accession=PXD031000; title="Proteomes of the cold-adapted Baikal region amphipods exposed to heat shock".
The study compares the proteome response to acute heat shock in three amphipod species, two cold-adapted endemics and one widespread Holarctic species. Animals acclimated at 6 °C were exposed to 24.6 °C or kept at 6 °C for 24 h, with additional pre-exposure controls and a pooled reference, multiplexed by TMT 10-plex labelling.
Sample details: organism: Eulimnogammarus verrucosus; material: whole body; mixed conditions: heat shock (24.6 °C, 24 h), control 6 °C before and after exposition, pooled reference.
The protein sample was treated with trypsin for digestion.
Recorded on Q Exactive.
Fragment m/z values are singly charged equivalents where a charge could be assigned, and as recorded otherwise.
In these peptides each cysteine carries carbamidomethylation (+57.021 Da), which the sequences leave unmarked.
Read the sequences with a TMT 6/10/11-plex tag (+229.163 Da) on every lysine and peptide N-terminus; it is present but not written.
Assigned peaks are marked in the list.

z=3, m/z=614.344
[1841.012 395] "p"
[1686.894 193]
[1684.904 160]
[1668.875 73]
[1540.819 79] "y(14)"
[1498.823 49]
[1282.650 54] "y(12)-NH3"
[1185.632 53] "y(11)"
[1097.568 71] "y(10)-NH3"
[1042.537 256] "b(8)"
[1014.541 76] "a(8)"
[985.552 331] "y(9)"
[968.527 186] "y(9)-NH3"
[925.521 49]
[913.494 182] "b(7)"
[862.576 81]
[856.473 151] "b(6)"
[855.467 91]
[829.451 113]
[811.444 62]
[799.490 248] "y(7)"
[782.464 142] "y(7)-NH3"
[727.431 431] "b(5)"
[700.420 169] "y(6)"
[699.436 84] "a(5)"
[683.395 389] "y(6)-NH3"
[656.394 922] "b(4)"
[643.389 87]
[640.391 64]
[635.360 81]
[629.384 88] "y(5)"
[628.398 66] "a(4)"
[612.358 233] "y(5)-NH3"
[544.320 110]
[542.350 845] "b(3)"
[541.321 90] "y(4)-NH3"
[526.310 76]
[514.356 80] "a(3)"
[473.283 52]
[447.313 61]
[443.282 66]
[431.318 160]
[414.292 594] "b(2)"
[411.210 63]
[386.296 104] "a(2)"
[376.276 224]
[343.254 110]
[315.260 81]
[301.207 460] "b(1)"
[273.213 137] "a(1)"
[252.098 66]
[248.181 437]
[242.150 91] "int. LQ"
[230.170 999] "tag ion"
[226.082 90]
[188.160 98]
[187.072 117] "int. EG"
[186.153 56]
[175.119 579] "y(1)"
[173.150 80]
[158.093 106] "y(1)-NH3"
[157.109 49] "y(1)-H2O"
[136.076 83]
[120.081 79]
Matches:
* ALQNAEGEVAALNRR - 99%
Mods: only the fixed ones
Elemental formula: C74[13C]4H134N25[15N]O25
Bond coverage: 11 of 14
Observed mass: 1840.010 Da
Residues the ladder does not order: A11-R14